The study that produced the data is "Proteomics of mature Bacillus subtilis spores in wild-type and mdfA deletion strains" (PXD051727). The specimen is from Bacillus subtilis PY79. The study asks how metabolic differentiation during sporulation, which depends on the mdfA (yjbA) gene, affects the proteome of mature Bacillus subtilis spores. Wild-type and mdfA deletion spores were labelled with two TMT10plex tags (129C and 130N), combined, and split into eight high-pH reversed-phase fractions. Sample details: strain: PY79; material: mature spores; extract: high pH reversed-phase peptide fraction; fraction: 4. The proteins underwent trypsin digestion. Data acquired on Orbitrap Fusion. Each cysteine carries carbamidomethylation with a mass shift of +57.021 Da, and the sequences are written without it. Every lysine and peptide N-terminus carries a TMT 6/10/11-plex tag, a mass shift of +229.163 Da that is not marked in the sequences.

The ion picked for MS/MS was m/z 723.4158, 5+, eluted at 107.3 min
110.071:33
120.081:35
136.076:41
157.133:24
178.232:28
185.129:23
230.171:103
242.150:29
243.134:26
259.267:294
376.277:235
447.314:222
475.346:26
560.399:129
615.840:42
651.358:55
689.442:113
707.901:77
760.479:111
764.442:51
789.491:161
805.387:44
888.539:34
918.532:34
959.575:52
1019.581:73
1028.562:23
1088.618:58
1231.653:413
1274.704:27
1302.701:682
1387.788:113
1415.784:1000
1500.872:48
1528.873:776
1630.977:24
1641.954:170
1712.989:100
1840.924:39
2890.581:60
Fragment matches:
y(1) +K: 376.28
y(2) +A: 447.31
y(3) +L: 560.40
y(4) +E: 689.44
y(5) +A: 760.48
y(6) +Q: 888.54
y(7) +A: 959.58
y(8) +E: 1088.62
b(7)^2+: 615.84
b(8)^2+ +A: 651.36
b(9)^2+ +L: 707.90
b(10)^2+ +L: 764.44
internal-GLA: 242.15
whole tag: 230.17
Best candidate: SKNETPDALLIASGSEVGLAIEAQAELAK
Confidence: 90%
Calculated monoisotopic mass: 3612.0230 Da
Error: +5.4 ppm
Explained intensity: 23%
Protein match: Transketolase (tkt, P45694)
Residues: 547-575
Species: Bacillus subtilis
Order not shown by the fragments: S1-D7, I11-I21